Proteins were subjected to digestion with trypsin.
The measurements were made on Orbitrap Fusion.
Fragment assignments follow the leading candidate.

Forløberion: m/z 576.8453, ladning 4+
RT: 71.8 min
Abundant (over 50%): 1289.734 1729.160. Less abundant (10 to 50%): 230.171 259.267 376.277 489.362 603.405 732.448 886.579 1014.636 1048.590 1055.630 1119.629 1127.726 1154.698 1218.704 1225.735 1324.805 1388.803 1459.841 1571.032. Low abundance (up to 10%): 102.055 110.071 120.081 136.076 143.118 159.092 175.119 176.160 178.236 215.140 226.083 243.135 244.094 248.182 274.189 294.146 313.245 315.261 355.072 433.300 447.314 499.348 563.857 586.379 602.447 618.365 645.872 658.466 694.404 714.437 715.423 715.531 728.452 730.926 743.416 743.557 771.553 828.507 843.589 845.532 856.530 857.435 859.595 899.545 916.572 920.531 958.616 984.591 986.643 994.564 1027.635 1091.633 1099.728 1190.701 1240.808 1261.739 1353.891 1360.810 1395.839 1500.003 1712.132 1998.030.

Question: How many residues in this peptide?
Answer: A total of 15 residues.

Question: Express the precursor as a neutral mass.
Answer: Take the m/z, subtract 1.00728, multiply what remains by 4, and you get 2303.352 Da.

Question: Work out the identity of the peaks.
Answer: y1 at 376.277 | y2 at 489.362 | y3 at 603.405 | y4 at 732.448 | y5 at 845.532 | y6 at 916.572 | b4 at 920.531 | b5 at 1048.590 | b6 at 1119.629 | b7 at 1218.704 | b8 at 1289.734 | b9 at 1388.803 | b10 at 1459.841 | y3-NH3 at 586.379 | y4-H2O at 714.437 | y4-NH3 at 715.423 | y5-NH3 at 828.507 | y6-NH3 at 899.545 | b4-CH4SO at 856.530 | b5-CH4SO at 984.591 | b6-CH4SO at 1055.630 | b7-CH4SO at 1154.698 | b8-CH4SO at 1225.735 | b9-CH4SO at 1324.805 | b10-CH4SO at 1395.839 | a6 at 1091.633 | a7 at 1190.701 | a8 at 1261.739 | a9 at 1360.810 | internal IE-CO at 215.140 | internal EN-H2O at 226.083 | internal IE at 243.135 | internal EN at 244.094 | immonium E at 102.055 | tag ion at 230.171

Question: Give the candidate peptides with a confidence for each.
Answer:
1. (+229.16)-K(+229.16)GM(+15.99)EQAVAVAIENLK(+229.16) [near certain]
Probably mixed in: (+229.16)-K(+229.16)ALDQLILK(+229.16) (3+, m/z 577.06): y3 at 602.447 | b2 at 658.466 | y4 at 715.531 | b3 at 771.553 | y5 at 843.589 | b4 at 886.579 | y6 at 958.616 | b5 at 1014.636 | b6 at 1127.726 | b7 at 1240.808 | b8 at 1353.891